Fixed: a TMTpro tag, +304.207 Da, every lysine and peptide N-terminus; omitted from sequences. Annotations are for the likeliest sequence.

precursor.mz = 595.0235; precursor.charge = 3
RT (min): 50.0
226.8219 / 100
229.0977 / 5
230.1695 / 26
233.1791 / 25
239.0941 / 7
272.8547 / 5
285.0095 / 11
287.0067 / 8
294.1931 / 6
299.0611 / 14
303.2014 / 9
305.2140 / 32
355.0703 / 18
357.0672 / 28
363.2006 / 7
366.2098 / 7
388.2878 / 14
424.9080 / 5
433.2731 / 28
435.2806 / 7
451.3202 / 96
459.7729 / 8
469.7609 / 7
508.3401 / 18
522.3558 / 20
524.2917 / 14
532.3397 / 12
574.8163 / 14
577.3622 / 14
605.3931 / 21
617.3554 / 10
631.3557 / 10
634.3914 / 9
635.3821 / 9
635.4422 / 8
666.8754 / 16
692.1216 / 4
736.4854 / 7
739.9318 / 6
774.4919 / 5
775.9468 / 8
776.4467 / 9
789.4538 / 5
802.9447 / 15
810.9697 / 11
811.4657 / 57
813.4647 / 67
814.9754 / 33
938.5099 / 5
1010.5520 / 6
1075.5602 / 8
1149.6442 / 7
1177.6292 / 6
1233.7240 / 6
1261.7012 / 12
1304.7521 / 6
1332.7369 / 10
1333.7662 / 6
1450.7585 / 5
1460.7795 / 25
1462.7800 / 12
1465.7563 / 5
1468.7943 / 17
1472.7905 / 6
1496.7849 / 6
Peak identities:
305.2140: cleaved tag
433.2731: y5^2+
451.3202: y1
459.7729: b5^2+
522.3558: y2
524.2917: b6^2+
574.8163: b7^2+
631.3557: b8^2+
635.4422: y3
666.8754: b9^2+
736.4854: y4
1261.7012: b8
1304.7521: a9
1332.7369: b9
Peptide call: NRITEETLAK
Confidence in the match: 0.95
Other contenders: none found
Modified residues: only the fixed ones | Theoretical neutral mass: 1782.0496 Da | Mass error: -0.5 ppm | Intensity explained: 27% | Cleavages seen: 5 of 9 | Precursor neutral mass: 1782.049 Da | Residues the ladder does not order: N1-E5

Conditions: Digest: trypsin. Tandem mass spectra were obtained on Orbitrap Fusion Lumos.